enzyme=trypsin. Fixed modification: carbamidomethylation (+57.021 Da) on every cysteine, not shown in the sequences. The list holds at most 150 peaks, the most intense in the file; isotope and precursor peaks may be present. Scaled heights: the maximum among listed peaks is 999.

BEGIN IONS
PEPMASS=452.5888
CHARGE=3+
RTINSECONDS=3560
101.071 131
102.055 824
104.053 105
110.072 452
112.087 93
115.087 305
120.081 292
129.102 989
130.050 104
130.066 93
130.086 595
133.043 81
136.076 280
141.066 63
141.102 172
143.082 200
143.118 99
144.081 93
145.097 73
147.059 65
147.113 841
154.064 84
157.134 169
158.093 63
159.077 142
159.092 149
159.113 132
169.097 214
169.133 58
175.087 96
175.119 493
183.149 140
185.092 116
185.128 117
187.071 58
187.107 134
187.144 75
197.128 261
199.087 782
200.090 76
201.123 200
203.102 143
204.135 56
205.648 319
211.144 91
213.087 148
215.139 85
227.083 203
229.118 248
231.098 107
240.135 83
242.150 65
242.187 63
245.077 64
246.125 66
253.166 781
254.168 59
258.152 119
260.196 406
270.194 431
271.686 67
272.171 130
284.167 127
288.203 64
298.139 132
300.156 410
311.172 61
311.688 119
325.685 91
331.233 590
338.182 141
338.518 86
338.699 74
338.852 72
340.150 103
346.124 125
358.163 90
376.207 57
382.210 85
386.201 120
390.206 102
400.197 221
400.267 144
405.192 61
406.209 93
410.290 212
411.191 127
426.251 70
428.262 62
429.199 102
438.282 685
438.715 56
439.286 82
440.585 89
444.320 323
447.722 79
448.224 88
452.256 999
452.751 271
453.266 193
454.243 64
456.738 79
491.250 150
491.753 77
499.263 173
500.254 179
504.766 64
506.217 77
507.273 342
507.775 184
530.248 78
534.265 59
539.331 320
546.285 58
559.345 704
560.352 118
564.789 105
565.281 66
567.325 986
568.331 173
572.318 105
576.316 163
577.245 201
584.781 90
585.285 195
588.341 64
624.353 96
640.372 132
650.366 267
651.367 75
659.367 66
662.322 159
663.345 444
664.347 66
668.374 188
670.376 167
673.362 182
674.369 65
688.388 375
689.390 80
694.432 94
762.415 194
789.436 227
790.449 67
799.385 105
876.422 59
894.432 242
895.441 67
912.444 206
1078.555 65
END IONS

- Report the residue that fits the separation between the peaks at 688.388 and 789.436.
  Gap: 101.048 | Match: threonine (T) | Residue mass: 101.048

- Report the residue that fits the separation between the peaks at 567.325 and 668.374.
  Gap 101.049: threonine (T), residue mass 101.048.

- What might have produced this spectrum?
  LRPAETEDIAIK, probability 99%

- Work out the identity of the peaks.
  102.055 = E immonium; 112.087 = R-NH3 immonium; 129.102 = y1-H2O; 130.086 = y1-NH3; 147.113 = y1; 175.119 = b3-H2O++; 242.187 = y2-H2O; 253.166 = b2-NH3; 254.168 = b2-NH3 isotope; 260.196 = y2; 270.194 = b2; 284.167 = b5++; 298.139 = internal PAE; 300.156 = internal DIA; 325.685 = b6-H2O++; 331.233 = y3; 340.150 = internal EDI-H2O; 346.124 = internal TED; 358.163 = internal EDI; 390.206 = b7-H2O++; 410.290 = a4; 429.199 = internal EDIA; 438.282 = b4; 439.286 = b4 isotope; 444.320 = y4; 447.722 = b8-H2O++; 448.224 = b8-H2O++ isotope; 454.243 = internal RPAE; 539.331 = a5; 559.345 = y5; 560.352 = y5 isotope; 567.325 = b5; 568.331 = b5 isotope; 650.366 = b6-H2O; 651.367 = b6-H2O isotope; 668.374 = b6; 670.376 = y6-H2O; 688.388 = y6; 689.390 = y6 isotope; 789.436 = y7; 894.432 = b8-H2O; 895.441 = b8-H2O isotope; 912.444 = b8; 1078.555 = b10-H2O